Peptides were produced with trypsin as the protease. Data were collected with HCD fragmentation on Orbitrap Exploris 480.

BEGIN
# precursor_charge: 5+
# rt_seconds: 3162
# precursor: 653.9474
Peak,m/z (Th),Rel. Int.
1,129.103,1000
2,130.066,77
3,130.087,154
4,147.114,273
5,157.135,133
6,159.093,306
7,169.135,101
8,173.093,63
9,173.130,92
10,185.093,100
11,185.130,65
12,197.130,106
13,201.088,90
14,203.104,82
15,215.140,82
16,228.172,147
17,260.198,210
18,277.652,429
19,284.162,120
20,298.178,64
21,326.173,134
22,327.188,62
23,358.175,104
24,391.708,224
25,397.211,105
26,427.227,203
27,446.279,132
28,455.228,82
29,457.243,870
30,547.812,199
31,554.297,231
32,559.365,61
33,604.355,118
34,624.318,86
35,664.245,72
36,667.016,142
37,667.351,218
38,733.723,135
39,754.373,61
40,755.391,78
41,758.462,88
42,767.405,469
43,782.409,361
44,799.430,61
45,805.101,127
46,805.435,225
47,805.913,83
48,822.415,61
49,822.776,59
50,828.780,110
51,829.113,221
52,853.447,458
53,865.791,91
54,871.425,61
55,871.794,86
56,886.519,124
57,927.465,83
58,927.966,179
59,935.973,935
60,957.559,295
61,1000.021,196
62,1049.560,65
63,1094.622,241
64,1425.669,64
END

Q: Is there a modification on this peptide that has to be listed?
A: Yes, list carbamidomethylation on C16.

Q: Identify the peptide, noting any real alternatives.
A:
1) NKDVPVEALTTVKPYC(cam)NEIHAQAQLWLK	almost certain

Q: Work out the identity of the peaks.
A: 129.103 (y1-H2O), 130.087 (y1-NH3), 147.114 (y1), 157.135 (internal AL-CO), 159.093 (immonium W), 169.135 (internal VP-CO), 173.093 (internal EA-CO), 185.093 (internal TT-H2O), 185.130 (internal AL), 197.130 (internal VP), 201.088 (internal EA), 203.104 (internal TT), 215.140 (internal LT), 228.172 (internal VK), 260.198 (y2), 277.652 (b5²⁺), 326.173 (internal PVE), 327.188 (b6²⁺), 358.175 (b3), 391.708 (b7²⁺), 397.211 (internal PVEA), 427.227 (b8²⁺), 446.279 (y3), 457.243 (b4), 547.812 (y9²⁺), 554.297 (b5), 559.365 (y4), 604.355 (y10²⁺), 624.318 (y15³⁺), 664.245 (internal PYC(cam)NE), 667.016 (y16³⁺), 667.351 (y16³⁺ M+1), 733.723 (y18³⁺), 758.462 (y6), 767.405 (y19³⁺), 782.409 (b7), 805.101 (y20³⁺), 805.435 (y20³⁺ M+1), 805.913 (y13²⁺), 828.780 (y21³⁺), 829.113 (y21³⁺ M+1), 853.447 (b8), 871.794 (y22³⁺), 886.519 (y7), 927.465 (y15-NH3²⁺), 927.966 (y15-NH3²⁺ M+1), 935.973 (y15²⁺), 957.559 (y8), 1000.021 (y16²⁺), 1049.560 (y17²⁺), 1094.622 (y9)

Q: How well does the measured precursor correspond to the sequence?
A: Since the calculated m/z is 653.9466, the error works out to +1.3 ppm.